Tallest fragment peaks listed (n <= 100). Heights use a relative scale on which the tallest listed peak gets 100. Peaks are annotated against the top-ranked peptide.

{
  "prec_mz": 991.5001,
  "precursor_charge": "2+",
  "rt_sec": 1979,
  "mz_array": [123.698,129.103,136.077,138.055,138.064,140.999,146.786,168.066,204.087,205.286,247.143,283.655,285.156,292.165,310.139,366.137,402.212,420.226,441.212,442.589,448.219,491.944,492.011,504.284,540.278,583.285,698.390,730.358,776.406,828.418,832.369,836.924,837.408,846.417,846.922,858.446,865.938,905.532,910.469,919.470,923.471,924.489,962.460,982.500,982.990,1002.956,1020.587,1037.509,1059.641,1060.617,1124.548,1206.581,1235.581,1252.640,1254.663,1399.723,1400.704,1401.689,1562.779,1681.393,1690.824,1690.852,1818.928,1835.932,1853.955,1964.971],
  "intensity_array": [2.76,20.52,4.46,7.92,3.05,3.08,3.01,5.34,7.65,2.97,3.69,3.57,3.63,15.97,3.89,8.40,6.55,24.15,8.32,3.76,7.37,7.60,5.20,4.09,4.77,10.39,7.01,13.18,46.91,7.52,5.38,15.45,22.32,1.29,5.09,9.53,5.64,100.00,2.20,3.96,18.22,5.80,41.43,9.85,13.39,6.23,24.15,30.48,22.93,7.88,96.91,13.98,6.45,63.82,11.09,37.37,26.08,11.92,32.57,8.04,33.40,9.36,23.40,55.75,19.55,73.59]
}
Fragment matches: 310.139 y2; 776.406 y7; 923.471 y8; 1037.509 y9; 1124.548 y10; 1252.640 y11; 1399.723 y12; 1562.779 y13; 1690.824 y14; 1818.928 y15; 292.165 b2; 420.226 b3; 583.285 b4; 730.358 b5; 858.446 b6; 1206.581 b9; 836.924 b14²⁺; 1835.932 b15; 837.408 y14-NH3²⁺; 402.212 b3-H2O; 828.418 b14-NH3²⁺; 982.500 p-H2O²⁺; 982.990 p-NH3²⁺; 136.077 Imm-Y
Matches:
* YKQYFKSNFPARAAYQ [very high, 99%]
Molecular formula: C94H132N24O24 | Calculated mass: 1980.9846 Da | Error: +0.5 ppm | Matched intensity: 54% | Bond coverage: 11 of 15 | Protein: 2-iminobutanoate/2-iminopropanoate deaminase (RIDA, P52758) | Location: 96-111 | Neutral mass: 1980.986 Da

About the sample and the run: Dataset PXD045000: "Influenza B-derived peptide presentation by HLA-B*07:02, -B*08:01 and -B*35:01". In terms of species, the sample is from Homo sapiens. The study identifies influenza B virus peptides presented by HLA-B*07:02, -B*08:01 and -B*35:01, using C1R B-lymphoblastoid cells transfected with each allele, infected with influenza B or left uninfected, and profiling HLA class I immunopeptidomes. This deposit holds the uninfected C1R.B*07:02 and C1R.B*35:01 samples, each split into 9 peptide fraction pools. Sample details: strain: C1R.B*07:02; material: B-lymphoblastoid cells; genotype: transfected with HLA-B*07:02; treatment: uninfected; extract: HLA class I peptides immunopurified with W6/32 antibody; fraction: pool 6. No protease was used to prepare these peptides. The mass spectrometer was Q Exactive.